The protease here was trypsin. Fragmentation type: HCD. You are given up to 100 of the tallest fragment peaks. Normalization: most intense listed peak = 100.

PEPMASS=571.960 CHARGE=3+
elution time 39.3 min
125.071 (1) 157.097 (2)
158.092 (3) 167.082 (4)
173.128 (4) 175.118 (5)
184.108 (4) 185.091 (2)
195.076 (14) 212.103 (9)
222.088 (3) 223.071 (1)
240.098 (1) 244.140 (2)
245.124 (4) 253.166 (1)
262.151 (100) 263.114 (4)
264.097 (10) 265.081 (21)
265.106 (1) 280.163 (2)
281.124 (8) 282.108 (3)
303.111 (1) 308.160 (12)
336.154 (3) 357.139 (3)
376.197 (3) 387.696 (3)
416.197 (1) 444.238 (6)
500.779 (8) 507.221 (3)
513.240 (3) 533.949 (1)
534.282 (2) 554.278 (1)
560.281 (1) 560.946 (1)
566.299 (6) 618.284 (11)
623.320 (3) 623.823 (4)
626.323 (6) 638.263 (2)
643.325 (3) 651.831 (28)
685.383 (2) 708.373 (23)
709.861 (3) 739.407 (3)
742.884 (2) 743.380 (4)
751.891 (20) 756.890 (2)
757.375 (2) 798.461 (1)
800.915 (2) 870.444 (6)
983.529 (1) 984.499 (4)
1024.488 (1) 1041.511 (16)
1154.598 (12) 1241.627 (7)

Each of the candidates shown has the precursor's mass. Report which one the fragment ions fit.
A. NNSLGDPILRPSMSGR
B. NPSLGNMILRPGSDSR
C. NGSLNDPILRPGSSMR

Choose B, NPSLGNMILRPGSDSR. Number of matched b and y ions: 1 for A, 12 for B and 1 for C.

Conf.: confident
Peak assignments: 262.151 [y2] | 651.831 [y12(2+)] | 708.373 [y13(2+)] | 751.891 [y14(2+)] | 195.076 [b2-NH3] | 618.284 [y6] | 212.103 [b2] | 500.779 [y9(2+)] | 281.124 [b3-H2O] | 566.299 [y10(2+)] | 444.238 [y8(2+)] | 870.444 [y8-NH3] | 175.118 [y1] | 245.124 [y2-NH3] | 743.380 [y14-NH3(2+)] | 184.108 [a2] | 623.823 [y11(2+) 13C] | 167.082 [internal PS-H2O] | 282.108 [b3-NH3] | 623.320 [y11(2+)] | 643.325 [y12-NH3(2+)] | 357.139 [internal PGSD] | 387.696 [y7(2+)] | 158.092 [y1-NH3] | 742.884 [y14-H2O(2+)] | 244.140 [y2-H2O] | 185.091 [internal PS] | 534.282 [y15(3+) 13C] | 157.097 [internal PS-CO] | 533.949 [y15(3+)] | 303.111 [internal GNM] | 416.197 [internal LGNM] | 983.529 [y9-NH3]